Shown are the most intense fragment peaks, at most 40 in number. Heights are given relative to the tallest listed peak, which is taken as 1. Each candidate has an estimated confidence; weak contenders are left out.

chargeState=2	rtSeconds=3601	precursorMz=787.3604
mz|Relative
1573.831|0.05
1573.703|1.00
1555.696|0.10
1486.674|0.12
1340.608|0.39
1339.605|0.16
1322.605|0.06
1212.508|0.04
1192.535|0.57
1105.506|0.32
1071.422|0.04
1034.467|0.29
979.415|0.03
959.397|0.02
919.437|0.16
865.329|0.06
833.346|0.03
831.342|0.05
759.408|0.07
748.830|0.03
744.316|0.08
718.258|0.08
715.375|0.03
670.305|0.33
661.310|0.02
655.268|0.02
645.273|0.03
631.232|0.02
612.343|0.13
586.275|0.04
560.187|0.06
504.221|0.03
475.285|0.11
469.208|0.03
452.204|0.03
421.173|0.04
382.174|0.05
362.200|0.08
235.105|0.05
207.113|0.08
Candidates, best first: {"SFFSADC[+57.0215]FHLSQK": "confident"}
Mods: carbamidomethylation on C7; Theoretical neutral mass: 1572.7031 Da; Error: +2.0 ppm; Bonds covered: 10 of 12; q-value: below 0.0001; Protein: Phospholipase B1, membrane-associated (A0A8C9ZD99)
Fragment ions: 362.200 y(3) | 475.285 y(4) | 612.343 y(5) | 759.408 y(6) | 919.437 y(7) | 1034.467 y(8) | 1105.506 y(9) | 1192.535 y(10) | 1339.605 y(11) | 670.305 y(11) 2+ | 1486.674 y(12) | 235.105 b(2) | 382.174 b(3) | 469.208 b(4) | 655.268 b(6) | 1212.508 b(10) | 207.113 a(2) | 1573.703 precursor | 421.173 internal-FSAD | 560.187 internal-DC[+57.0215]FH

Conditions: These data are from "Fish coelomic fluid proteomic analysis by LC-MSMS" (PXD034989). Cleaved with trypsin. The instrument used was timsTOF Pro.